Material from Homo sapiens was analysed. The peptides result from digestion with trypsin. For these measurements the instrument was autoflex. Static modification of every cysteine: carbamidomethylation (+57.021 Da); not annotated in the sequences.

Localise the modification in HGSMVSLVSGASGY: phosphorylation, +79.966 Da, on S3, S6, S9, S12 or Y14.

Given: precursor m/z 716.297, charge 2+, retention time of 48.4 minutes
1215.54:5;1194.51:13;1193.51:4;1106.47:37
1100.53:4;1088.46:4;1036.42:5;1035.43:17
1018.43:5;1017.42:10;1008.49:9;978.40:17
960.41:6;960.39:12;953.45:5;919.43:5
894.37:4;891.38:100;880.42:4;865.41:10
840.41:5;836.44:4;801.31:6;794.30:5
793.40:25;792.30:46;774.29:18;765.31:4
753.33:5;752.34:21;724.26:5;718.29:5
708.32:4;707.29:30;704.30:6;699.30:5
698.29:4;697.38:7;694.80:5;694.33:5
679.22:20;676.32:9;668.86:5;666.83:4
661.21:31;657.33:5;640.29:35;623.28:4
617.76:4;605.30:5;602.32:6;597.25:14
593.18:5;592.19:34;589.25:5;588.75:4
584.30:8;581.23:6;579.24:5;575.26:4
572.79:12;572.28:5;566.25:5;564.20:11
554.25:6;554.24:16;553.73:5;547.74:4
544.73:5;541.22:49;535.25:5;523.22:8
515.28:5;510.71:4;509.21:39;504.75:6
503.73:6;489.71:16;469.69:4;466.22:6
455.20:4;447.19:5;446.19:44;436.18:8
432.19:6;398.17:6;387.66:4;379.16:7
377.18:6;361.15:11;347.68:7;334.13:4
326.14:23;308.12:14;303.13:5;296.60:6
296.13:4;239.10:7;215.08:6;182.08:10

The modification is placed on S3, which gives HGS[+79.9663]MVSLVSGASGY. What is seen for b5 at 592.19 and y9 at 840.41 fits S3 and does not fit S6. Putting the modification on S3 matches y6 at 541.22, b7 at 792.30 and b8 at 891.38; putting it on S9 does not. Placement on S3 fits y6 at 541.22, b7 at 792.30 and b8 at 891.38; placement on S12 does not.

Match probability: 99%
Peak identities: 182.08 y1, 239.10 y2, 326.14 y3, 541.22 y6, 640.29 y7, 840.41 y9, 592.19 b5, 679.22 b6, 792.30 b7, 891.38 b8, 446.19 b8^2+, 978.40 b9, 489.71 b9^2+, 1035.43 b10, 1106.47 b11, 553.73 b11^2+, 1193.51 b12, 597.25 b12^2+, 308.12 y3-H2O, 379.16 y4-H2O, 436.18 y5-H2O, 523.22 y6-H2O, 661.21 b6-H2O, 694.33 b7-H3PO4, 774.29 b7-H2O, 347.68 b7-H3PO4^2+, 793.40 b8-H3PO4, 880.42 b9-H3PO4, 960.39 b9-H2O, 1017.42 b10-H2O, 509.21 b10-H2O^2+, 1008.49 b11-H3PO4, 1088.46 b11-H2O, 504.75 b11-H3PO4^2+, 544.73 b11-H2O^2+, 564.20 a5, 707.29 p-H2O^2+, 303.13 int(SGAS)